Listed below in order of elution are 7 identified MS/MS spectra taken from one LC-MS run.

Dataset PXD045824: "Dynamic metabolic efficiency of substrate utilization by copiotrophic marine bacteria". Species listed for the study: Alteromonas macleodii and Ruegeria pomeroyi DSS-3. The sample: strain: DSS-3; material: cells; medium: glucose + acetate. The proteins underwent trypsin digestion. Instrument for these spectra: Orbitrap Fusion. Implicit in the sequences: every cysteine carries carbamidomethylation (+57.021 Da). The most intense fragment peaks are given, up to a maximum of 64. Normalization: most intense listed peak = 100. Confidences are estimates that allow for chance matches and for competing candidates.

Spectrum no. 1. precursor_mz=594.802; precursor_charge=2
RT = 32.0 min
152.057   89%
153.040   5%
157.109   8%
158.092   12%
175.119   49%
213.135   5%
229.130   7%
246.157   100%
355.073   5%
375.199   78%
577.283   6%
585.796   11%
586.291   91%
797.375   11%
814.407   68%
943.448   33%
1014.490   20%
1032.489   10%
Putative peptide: RTQAEIDEAR, probability 99%
Mods: none
Source protein: Ubiquinol-cytochrome c reductase iron-sulfur subunit (petA, Q5LX56)
Assignments:
152.057   89% unknown
153.040   5% unknown
157.109   8% y1-H2O+
158.092   12% y1-NH3+
175.119   49% y1+
213.135   5% unknown
229.130   7% y2-NH3+
246.157   100% y2+
355.073   5% unknown
375.199   78% y3+
577.283   6% unknown
585.796   11% p-H2O++
586.291   91% b5+
797.375   11% b7-NH3+
814.407   68% b7+
943.448   33% b8+
1014.490   20% b9+
1032.489   10% y9+

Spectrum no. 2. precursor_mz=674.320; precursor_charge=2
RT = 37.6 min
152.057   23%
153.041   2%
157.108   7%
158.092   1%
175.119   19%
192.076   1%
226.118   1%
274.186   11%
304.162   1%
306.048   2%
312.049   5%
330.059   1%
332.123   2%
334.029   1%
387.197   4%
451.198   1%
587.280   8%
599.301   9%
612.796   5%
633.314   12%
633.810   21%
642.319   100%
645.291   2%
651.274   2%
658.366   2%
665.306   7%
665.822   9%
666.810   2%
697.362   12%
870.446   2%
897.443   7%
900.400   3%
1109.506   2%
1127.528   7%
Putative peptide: RPAGISDAEM[+15.9949]ER, probability 90%
Mods: oxidation on M10
Source protein: Translation initiation factor IF-2 (infB, Q5LWL4)
Assignments:
152.057   23% unknown
153.041   2% unknown
157.108   7% y1-H2O+
158.092   1% y1-NH3+
175.119   19% y1+
192.076   1% unknown
226.118   1% unknown
274.186   11% unknown
304.162   1% y2+
306.048   2% unknown
312.049   5% unknown
330.059   1% unknown
332.123   2% unknown
334.029   1% unknown
387.197   4% y3-CH4SO+
451.198   1% y3+
587.280   8% y5-CH4SO+
599.301   9% unknown
612.796   5% unknown
633.314   12% unknown
633.810   21% unknown
642.319   100% p-CH4SO++
645.291   2% unknown
651.274   2% y5+
658.366   2% unknown
665.306   7% unknown
665.822   9% unknown
666.810   2% unknown
697.362   12% b7+
870.446   2% unknown
897.443   7% b9+
900.400   3% unknown
1109.506   2% unknown
1127.528   7% y11-CH4SO+

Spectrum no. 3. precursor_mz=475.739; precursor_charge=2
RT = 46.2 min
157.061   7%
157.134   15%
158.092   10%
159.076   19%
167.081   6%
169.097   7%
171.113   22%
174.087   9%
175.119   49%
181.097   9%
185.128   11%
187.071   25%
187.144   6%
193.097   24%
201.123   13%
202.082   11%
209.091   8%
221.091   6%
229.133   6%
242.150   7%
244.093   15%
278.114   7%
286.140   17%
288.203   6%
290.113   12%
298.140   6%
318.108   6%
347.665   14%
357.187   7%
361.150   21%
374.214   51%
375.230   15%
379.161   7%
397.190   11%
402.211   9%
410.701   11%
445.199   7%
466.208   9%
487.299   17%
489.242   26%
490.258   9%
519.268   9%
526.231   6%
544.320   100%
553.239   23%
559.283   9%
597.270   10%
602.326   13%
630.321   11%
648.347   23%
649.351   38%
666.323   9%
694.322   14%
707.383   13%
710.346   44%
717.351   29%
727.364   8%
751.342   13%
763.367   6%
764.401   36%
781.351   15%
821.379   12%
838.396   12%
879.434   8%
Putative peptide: ADGYGLGAAR, probability 99%
Mods: none
Source protein: Alanine racemase (alr, Q5LQ26)
Assignments:
157.061   7% unknown
157.134   15% unknown
158.092   10% y1-NH3+
159.076   19% a2+
167.081   6% unknown
169.097   7% unknown
171.113   22% unknown
174.087   9% unknown
175.119   49% y1+
181.097   9% unknown
185.128   11% unknown
187.071   25% b2+
187.144   6% unknown
193.097   24% unknown
201.123   13% unknown
202.082   11% unknown
209.091   8% unknown
221.091   6% unknown
229.133   6% unknown
242.150   7% int LGA
244.093   15% b3+
278.114   7% int GYG
286.140   17% unknown
288.203   6% unknown
290.113   12% unknown
298.140   6% unknown
318.108   6% unknown
347.665   14% unknown
357.187   7% y4-NH3+
361.150   21% unknown
374.214   51% y4+
375.230   15% unknown
379.161   7% unknown
397.190   11% unknown
402.211   9% unknown
410.701   11% unknown
445.199   7% unknown
466.208   9% unknown
487.299   17% y5+
489.242   26% unknown
490.258   9% unknown
519.268   9% unknown
526.231   6% unknown
544.320   100% y6+
553.239   23% unknown
559.283   9% unknown
597.270   10% unknown
602.326   13% unknown
630.321   11% unknown
648.347   23% unknown
649.351   38% unknown
666.323   9% unknown
694.322   14% unknown
707.383   13% y7+
710.346   44% unknown
717.351   29% unknown
727.364   8% unknown
751.342   13% unknown
763.367   6% unknown
764.401   36% y8+
781.351   15% unknown
821.379   12% unknown
838.396   12% unknown
879.434   8% y9+

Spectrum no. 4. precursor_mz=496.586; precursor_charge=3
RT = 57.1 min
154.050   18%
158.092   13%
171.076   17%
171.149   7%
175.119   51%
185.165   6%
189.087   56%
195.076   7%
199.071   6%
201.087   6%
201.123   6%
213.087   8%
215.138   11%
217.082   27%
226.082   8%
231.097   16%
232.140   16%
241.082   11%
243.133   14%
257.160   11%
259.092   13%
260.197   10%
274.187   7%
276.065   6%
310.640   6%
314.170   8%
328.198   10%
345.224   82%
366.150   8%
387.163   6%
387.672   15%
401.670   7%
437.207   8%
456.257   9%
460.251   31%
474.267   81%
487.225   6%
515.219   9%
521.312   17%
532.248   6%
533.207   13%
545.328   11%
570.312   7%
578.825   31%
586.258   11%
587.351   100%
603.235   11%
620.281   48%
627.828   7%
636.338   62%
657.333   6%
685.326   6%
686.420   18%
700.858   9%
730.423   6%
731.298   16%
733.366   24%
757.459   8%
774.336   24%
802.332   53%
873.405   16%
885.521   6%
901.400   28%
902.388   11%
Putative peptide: SEDDRQAVIEAVR, probability 99%
Mods: none
Source protein: Dihydroorotase, multifunctional complex type (SPO0284, Q5LX78)
Assignments:
154.050   18% unknown
158.092   13% y1-NH3+
171.076   17% unknown
171.149   7% unknown
175.119   51% y1+
185.165   6% unknown
189.087   56% a2+
195.076   7% unknown
199.071   6% b2-H2O+
201.087   6% int EA
201.123   6% unknown
213.087   8% unknown
215.138   11% int IE-CO
217.082   27% b2+
226.082   8% unknown
231.097   16% unknown
232.140   16% unknown
241.082   11% unknown
243.133   14% int IE
257.160   11% y2-NH3+
259.092   13% unknown
260.197   10% unknown
274.187   7% y2+
276.065   6% unknown
310.640   6% unknown
314.170   8% int IEA
328.198   10% y3-NH3+
345.224   82% y3+
366.150   8% b6++
387.163   6% int DDR
387.672   15% unknown
401.670   7% b7++
437.207   8% unknown
456.257   9% y4-H2O+
460.251   31% unknown
474.267   81% y4+
487.225   6% unknown
515.219   9% int DDRQ
521.312   17% y9++
532.248   6% unknown
533.207   13% unknown
545.328   11% unknown
570.312   7% y10-NH3++
578.825   31% y10++
586.258   11% unknown
587.351   100% y5+
603.235   11% b5+
620.281   48% unknown
627.828   7% y11-NH3++
636.338   62% y11++
657.333   6% unknown
685.326   6% unknown
686.420   18% y6+
700.858   9% y12++
730.423   6% unknown
731.298   16% b6+
733.366   24% unknown
757.459   8% y7+
774.336   24% a7+
802.332   53% b7+
873.405   16% a8+
885.521   6% y8+
901.400   28% b8+
902.388   11% unknown

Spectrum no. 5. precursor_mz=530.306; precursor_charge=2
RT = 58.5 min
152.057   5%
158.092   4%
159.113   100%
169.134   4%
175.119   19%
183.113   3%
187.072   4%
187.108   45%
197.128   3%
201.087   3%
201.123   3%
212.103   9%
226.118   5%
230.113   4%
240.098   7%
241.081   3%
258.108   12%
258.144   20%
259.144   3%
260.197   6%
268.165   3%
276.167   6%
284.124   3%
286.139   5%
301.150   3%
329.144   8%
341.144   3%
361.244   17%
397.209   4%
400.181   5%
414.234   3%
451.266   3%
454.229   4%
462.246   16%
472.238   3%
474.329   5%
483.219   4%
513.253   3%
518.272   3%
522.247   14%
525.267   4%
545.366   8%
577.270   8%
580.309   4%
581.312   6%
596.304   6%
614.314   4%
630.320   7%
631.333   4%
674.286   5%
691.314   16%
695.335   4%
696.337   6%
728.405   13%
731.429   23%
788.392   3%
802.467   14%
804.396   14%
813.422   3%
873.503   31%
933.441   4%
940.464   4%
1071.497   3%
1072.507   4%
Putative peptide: SVAAGEAITIK, probability 99%
Mods: none
Source protein: Sulfur oxidation Z protein (soxZ, Q5LUQ8)
Assignments:
152.057   5% unknown
158.092   4% unknown
159.113   100% a2+
169.134   4% unknown
175.119   19% unknown
183.113   3% unknown
187.072   4% int GE
187.108   45% b2+
197.128   3% unknown
201.087   3% int EA
201.123   3% unknown
212.103   9% unknown
226.118   5% unknown
230.113   4% unknown
240.098   7% unknown
241.081   3% unknown
258.108   12% unknown
258.144   20% b3+
259.144   3% unknown
260.197   6% y2+
268.165   3% unknown
276.167   6% unknown
284.124   3% unknown
286.139   5% unknown
301.150   3% unknown
329.144   8% int AAGE
341.144   3% unknown
361.244   17% y3+
397.209   4% unknown
400.181   5% unknown
414.234   3% unknown
451.266   3% unknown
454.229   4% unknown
462.246   16% unknown
472.238   3% unknown
474.329   5% y4+
483.219   4% unknown
513.253   3% unknown
518.272   3% unknown
522.247   14% unknown
525.267   4% unknown
545.366   8% y5+
577.270   8% unknown
580.309   4% unknown
581.312   6% unknown
596.304   6% unknown
614.314   4% unknown
630.320   7% unknown
631.333   4% unknown
674.286   5% unknown
691.314   16% unknown
695.335   4% unknown
696.337   6% unknown
728.405   13% unknown
731.429   23% y7+
788.392   3% unknown
802.467   14% y8+
804.396   14% unknown
813.422   3% unknown
873.503   31% y9+
933.441   4% unknown
940.464   4% unknown
1071.497   3% unknown
1072.507   4% unknown
Another precursor seems to contribute: QELNDWTR (2+, m/z 531.25): y1+ at 175.119; b2+ at 258.108; y2+ at 276.167; y3+ at 462.246; y4+ at 577.270; y5+ at 691.314; y6+ at 804.396; y7+ at 933.441

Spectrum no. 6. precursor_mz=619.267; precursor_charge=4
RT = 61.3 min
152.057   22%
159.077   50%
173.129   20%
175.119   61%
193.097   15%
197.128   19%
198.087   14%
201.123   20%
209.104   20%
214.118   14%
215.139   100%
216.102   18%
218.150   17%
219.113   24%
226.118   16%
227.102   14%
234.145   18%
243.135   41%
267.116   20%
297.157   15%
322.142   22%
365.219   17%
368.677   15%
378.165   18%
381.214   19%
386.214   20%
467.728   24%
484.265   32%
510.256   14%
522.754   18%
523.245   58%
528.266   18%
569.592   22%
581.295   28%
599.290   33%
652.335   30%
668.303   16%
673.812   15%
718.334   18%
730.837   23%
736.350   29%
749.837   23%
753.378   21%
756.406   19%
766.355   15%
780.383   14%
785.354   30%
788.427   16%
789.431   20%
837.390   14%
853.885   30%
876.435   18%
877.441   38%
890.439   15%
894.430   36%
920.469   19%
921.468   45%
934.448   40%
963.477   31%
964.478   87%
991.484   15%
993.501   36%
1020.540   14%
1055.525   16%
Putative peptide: MDKCTFCAGGPEETHSTAEFAK, probability 90%
Mods: only the fixed ones
Source protein: Formate dehydrogenase, iron-sulfur subunit, putative (SPO1795, Q5LSH3)
Assignments:
152.057   22% unknown
159.077   50% unknown
173.129   20% unknown
175.119   61% unknown
193.097   15% unknown
197.128   19% unknown
198.087   14% unknown
201.123   20% y2-NH3+
209.104   20% unknown
214.118   14% unknown
215.139   100% unknown
216.102   18% unknown
218.150   17% y2+
219.113   24% unknown
226.118   16% unknown
227.102   14% unknown
234.145   18% unknown
243.135   41% unknown
267.116   20% unknown
297.157   15% unknown
322.142   22% unknown
365.219   17% y3+
368.677   15% y7-NH3++
378.165   18% unknown
381.214   19% unknown
386.214   20% unknown
467.728   24% unknown
484.265   32% unknown
510.256   14% unknown
522.754   18% unknown
523.245   58% unknown
528.266   18% unknown
569.592   22% unknown
581.295   28% unknown
599.290   33% unknown
652.335   30% unknown
668.303   16% unknown
673.812   15% y12++
718.334   18% unknown
730.837   23% y14++
736.350   29% y7-NH3+
749.837   23% unknown
753.378   21% y7+
756.406   19% unknown
766.355   15% y15++
780.383   14% unknown
785.354   30% unknown
788.427   16% unknown
789.431   20% unknown
837.390   14% unknown
853.885   30% unknown
876.435   18% unknown
877.441   38% unknown
890.439   15% y8+
894.430   36% unknown
920.469   19% unknown
921.468   45% unknown
934.448   40% unknown
963.477   31% unknown
964.478   87% unknown
991.484   15% y9+
993.501   36% unknown
1020.540   14% unknown
1055.525   16% unknown
Another precursor seems to contribute: EIVNQAAEFSK (2+, m/z 618.32): y2+ at 234.145; b2+ at 243.135; y3+ at 381.214; y4+ at 510.256; y5+ at 581.295; y6+ at 652.335; y8+ at 894.430; y9+ at 993.501

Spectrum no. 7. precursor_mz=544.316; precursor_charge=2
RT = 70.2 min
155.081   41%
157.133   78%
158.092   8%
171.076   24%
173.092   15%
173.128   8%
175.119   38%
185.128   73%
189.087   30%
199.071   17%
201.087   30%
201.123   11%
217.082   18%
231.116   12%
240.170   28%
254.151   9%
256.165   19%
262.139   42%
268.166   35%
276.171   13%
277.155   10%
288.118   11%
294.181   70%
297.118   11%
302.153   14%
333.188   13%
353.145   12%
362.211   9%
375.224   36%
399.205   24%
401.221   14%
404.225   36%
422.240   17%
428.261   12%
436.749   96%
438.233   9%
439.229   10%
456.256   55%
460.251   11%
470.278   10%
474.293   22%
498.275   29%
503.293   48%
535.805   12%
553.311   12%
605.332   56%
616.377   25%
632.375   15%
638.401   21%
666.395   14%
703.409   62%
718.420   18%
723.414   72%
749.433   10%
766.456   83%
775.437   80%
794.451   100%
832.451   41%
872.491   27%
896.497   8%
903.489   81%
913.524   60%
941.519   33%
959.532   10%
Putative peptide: RGLEPLGAFK, probability 99%
Mods: none
Source protein: acetyl-CoA C-acyltransferase (SPO0773, Q5LVC9)
Assignments:
155.081   41% unknown
157.133   78% unknown
158.092   8% unknown
171.076   24% unknown
173.092   15% unknown
173.128   8% unknown
175.119   38% unknown
185.128   73% unknown
189.087   30% unknown
199.071   17% unknown
201.087   30% unknown
201.123   11% unknown
217.082   18% unknown
231.116   12% unknown
240.170   28% unknown
254.151   9% unknown
256.165   19% unknown
262.139   42% unknown
268.166   35% y5++
276.171   13% y2-H2O+
277.155   10% b5++
288.118   11% unknown
294.181   70% y2+
297.118   11% unknown
302.153   14% unknown
333.188   13% unknown
353.145   12% unknown
362.211   9% b7++
375.224   36% unknown
399.205   24% unknown
401.221   14% unknown
404.225   36% unknown
422.240   17% y4+
428.261   12% a4+
436.749   96% unknown
438.233   9% unknown
439.229   10% b4-NH3+
456.256   55% b4+
460.251   11% unknown
470.278   10% unknown
474.293   22% unknown
498.275   29% unknown
503.293   48% unknown
535.805   12% p-NH3++
553.311   12% b5+
605.332   56% unknown
616.377   25% unknown
632.375   15% y6+
638.401   21% a6+
666.395   14% b6+
703.409   62% unknown
718.420   18% unknown
723.414   72% b7+
749.433   10% unknown
766.456   83% a8+
775.437   80% unknown
794.451   100% b8+
832.451   41% unknown
872.491   27% unknown
896.497   8% unknown
903.489   81% unknown
913.524   60% a9+
941.519   33% b9+
959.532   10% unknown
Another precursor seems to contribute: ESPGIMVIDK (2+, m/z 544.79): b2+ at 217.082; y2+ at 262.139; y3+ at 375.224; y4+ at 474.293; y5+ at 605.332; y6+ at 718.420; y7+ at 775.437; y8+ at 872.491